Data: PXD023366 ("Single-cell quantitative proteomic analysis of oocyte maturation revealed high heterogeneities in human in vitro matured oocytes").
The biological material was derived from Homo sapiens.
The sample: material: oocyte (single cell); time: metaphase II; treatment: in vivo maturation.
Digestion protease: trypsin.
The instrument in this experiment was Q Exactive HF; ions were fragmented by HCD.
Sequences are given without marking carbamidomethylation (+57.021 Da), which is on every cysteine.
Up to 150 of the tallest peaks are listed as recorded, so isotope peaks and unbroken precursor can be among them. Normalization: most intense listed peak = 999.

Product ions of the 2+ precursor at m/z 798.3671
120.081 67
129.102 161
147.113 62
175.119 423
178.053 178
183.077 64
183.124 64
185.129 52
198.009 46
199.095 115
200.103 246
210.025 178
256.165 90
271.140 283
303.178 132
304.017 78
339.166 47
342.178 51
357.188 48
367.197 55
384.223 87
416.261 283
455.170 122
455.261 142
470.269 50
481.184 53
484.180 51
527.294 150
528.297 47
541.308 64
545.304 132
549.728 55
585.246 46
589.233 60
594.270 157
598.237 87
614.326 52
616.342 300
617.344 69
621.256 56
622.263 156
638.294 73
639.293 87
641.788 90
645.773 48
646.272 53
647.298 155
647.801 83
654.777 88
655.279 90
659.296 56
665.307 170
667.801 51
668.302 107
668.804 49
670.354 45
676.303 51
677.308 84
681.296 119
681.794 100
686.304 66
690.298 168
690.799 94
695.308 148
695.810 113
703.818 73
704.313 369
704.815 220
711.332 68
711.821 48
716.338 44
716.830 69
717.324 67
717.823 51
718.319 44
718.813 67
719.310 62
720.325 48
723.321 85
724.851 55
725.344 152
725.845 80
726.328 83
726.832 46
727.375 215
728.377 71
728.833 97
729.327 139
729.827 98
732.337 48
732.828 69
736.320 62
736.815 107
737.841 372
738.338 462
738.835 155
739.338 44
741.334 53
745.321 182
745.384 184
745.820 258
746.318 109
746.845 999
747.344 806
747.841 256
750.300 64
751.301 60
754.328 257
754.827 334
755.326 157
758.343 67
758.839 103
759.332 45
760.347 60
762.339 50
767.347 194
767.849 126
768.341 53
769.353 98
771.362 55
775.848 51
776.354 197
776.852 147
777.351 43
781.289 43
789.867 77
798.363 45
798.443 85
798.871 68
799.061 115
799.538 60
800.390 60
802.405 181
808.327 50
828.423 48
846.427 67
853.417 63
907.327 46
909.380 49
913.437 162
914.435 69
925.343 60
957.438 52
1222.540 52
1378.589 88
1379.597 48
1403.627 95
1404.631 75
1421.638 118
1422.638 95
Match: AQALAIETEAELQR with an iron(III) ion in place of three protons (+52.911 Da); the site is not settled (prob. 90%)
Source protein: Major vault protein (MVP, Q14764) | Position in protein: 748-761
Assigned peaks: 175.12 = y1; 303.18 = y2; 416.26 = y3; 545.30 = y4; 616.34 = y5; 745.38 = y6; 846.43 = y7; 200.10 = b2; 271.14 = b3; 384.22 = b4; 455.26 = b5; 750.30 = b7; 527.29 = y4-18; 727.38 = y6-18; 828.42 = y7-18; 690.30 = y12-17^2; 754.33 = y13-17^2; 183.08 = b2-17; 367.20 = b4-17; 798.36 = prec^2; 256.17 = int. ALA; 528.30 = y4-18 isotope; 617.34 = y5 isotope; 690.80 = y12-17^2 isotope; 728.38 = y6-18 isotope; 751.30 = b7 isotope; 754.83 = y13-17^2 isotope; 755.33 = y13-17^2 2nd isotope; 798.87 = prec^2 isotope